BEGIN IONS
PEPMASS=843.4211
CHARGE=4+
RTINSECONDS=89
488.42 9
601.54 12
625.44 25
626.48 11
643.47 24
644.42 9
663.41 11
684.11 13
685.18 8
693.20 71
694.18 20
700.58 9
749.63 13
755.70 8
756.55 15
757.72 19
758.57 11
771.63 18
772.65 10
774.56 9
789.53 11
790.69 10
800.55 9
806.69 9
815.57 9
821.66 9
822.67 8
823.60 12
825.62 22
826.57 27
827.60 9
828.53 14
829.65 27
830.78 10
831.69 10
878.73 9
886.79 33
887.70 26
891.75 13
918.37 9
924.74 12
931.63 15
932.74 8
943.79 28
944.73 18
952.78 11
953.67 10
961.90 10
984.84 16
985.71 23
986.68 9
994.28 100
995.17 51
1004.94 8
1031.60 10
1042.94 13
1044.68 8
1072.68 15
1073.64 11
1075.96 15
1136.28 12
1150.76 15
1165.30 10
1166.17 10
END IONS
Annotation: 488.42 -> y4, 601.54 -> y5, 700.58 -> y6, 771.63 -> y7, 886.79 -> y8, 1072.68 -> y9, 693.20 -> y12++, 829.65 -> b15++, 943.79 -> b17++, 994.28 -> b18++, 663.41 -> b6 or b18+++, 1042.94 -> b19++ or b28+++, 772.65 -> y7 isotope, 1073.64 -> y9 isotope
Plausible peptides:
1. SIVLLHPC(cam)C(cam)HNPTGADLTPSQWDAVIEIVK 90%
PTMs: carbamidomethylation on C8 and carbamidomethylation on C9; Theoretical neutral mass: 3369.6850 Da; Intensity explained: 35%; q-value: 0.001; Measured neutral mass: 3369.655 Da; Order taken from the database: S1-A15, D16-L17, P19-Q21, E27-K30

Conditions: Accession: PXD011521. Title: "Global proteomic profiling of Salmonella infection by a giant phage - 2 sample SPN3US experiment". Protease: trypsin. Source instrument: LTQ Orbitrap Velos. Low-resolution MS/MS; allow 0.5 m/z on fragment masses.